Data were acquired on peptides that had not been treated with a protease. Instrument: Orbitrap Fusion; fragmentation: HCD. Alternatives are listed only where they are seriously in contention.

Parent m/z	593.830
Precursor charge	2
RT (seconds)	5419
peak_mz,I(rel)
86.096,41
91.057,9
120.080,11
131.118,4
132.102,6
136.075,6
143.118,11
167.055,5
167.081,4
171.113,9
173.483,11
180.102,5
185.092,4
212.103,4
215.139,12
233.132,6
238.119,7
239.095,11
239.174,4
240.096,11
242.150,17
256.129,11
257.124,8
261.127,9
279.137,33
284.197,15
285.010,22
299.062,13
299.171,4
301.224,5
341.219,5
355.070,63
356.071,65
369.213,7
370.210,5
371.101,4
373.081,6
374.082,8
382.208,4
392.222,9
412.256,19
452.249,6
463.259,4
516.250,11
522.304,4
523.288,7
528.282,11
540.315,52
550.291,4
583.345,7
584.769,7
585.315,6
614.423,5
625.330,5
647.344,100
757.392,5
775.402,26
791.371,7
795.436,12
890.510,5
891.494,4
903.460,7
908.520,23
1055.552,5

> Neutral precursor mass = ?
With 1.00728 as the proton mass, (m/z − 1.00728) × 2 = 1185.645 Da.

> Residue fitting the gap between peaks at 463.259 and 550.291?
The peaks are 87.032 apart, matching serine (S) with residue mass 87.032.

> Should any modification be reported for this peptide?
Yes, this peptide has oxidation on M10.

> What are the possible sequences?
{"GLLQQPSALM(+15.99)L": 0.99}

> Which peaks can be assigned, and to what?
132.102 y1, 279.137 y2, 392.222 y3, 463.259 y4, 550.291 y5, 647.344 y6, 775.402 y7, 903.460 y8, 171.113 b2, 284.197 b3, 412.256 b4, 540.315 b5, 795.436 b8, 908.520 b9, 1055.552 b10, 215.139 y2-CH4SO, 261.127 y2-H2O, 583.345 y6-CH4SO, 757.392 y7-H2O, 522.304 b5-H2O, 523.288 b5-NH3, 890.510 b9-H2O, 891.494 b9-NH3, 143.118 a2, 585.315 parent-NH3++, 167.081 int(PS-H2O), 185.092 int(PS), 238.119 int(PSA-H2O), 242.150 int(LQ), 256.129 int(PSA), 257.124 int(QQ), 369.213 int(PSAL), 370.210 int(LQQ), 516.250 int(PSALM(+15.99)), 86.096 immonium L/I

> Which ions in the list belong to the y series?
y1, y2, y3, y4, y5, y6, y7 and y8.

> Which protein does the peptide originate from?
Large ribosomal subunit protein uL2m (MRPL2, Q5T653), residues 37 to 47.